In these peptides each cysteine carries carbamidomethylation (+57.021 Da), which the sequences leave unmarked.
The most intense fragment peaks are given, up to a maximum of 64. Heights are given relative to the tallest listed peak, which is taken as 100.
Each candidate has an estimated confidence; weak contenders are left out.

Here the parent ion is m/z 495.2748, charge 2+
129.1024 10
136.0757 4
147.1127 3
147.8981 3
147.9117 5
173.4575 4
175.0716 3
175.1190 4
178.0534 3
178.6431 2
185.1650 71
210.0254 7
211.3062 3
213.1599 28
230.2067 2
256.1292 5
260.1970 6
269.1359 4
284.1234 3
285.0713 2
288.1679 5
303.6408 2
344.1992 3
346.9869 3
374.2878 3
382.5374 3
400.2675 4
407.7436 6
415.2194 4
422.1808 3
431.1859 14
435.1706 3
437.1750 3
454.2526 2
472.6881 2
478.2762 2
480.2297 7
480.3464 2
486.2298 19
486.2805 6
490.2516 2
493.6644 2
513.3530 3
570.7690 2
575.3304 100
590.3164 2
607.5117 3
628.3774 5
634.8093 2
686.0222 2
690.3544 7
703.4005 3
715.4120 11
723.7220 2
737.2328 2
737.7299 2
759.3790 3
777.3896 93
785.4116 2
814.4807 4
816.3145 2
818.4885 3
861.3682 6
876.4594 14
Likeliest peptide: IVSDPFVGR
Assignment confidence: 0.99
Other candidates: none close
Calculated monoisotopic mass: 988.5342 Da
Precursor mass error: +0.9 ppm
Matched intensity: 61%
Cleavages seen: 6 of 8
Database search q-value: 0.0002
Source protein: Elongation factor G (fusA, Q3ZZM6)
Position in protein: 316-324
Species: Dehalococcoides mccartyi
Order taken from the database: F6-G8
Fragment ions: 175.1190 = y1; 478.2762 = y4; 575.3304 = y5; 288.1679 = y5++; 690.3544 = y6; 777.3896 = y7; 876.4594 = y8; 213.1599 = b2; 415.2194 = b4; 759.3790 = y7-H2O; 185.1650 = a2; 344.1992 = PFV internal

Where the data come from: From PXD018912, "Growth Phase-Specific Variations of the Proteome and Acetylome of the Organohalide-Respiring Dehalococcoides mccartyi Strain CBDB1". This one is from Dehalococcoides mccartyi CBDB1. Sample details: strain: CBDB1; material: cells; medium: carbonate-buffered synthetic medium with acetate, hydrogen and 1,2,3-trichlorobenzene. Proteolysis was carried out with trypsin.